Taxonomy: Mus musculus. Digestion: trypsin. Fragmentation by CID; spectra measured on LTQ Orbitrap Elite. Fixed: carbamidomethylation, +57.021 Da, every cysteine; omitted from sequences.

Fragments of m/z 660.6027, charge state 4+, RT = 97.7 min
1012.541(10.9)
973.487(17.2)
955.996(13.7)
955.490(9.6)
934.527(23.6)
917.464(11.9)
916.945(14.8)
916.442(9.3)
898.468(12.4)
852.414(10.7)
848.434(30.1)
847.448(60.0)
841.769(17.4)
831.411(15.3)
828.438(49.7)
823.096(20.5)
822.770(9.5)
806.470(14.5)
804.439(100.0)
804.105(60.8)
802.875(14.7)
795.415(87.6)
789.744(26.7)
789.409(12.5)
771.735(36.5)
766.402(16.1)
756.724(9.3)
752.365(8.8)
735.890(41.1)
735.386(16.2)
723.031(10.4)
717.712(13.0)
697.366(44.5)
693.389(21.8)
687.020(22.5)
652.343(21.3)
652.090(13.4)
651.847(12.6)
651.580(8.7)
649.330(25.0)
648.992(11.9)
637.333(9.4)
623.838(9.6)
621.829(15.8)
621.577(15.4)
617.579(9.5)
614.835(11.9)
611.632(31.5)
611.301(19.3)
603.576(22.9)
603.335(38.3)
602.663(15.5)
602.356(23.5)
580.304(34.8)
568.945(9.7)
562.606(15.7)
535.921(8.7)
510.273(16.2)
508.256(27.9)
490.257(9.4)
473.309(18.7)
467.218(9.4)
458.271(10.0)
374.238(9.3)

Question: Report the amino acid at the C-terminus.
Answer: Lysine, K.

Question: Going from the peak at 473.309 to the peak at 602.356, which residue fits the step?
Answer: The match is glutamate (E): gap 129.047, residue mass 129.043.

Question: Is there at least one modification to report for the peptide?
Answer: No, there is none to report.

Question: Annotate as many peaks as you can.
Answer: 374.238 [y3 +LNK]; 473.309 [y4 +V]; 602.356 [y5 +E]; 1012.541 [y9]; 580.304 [y10 2+ +F]; 697.366 [y12 2+ +PH]; 804.439 [y14 2+ +TI]; 771.735 [y20 3+]; 795.415 [y21 3+ +A]; 828.438 [y22 3+ +V]; 621.577 [y22 4+]; 847.448 [y23 3+ +G]; 623.838 [b12 2+]; 898.468 [b17 2+]; 955.490 [b18 2+ +N]; 637.333 [b18 3+]; 723.031 [b20 3+ +QE]; 508.256 [b10-NH3 2+]; 614.835 [b12-H2O 2+]; 621.829 [y22 4+ isotope]; 955.996 [b18 2+ isotope]

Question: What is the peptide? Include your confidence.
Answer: VGVAYKLDGETIPHFPANQEVLNK - confident, 99%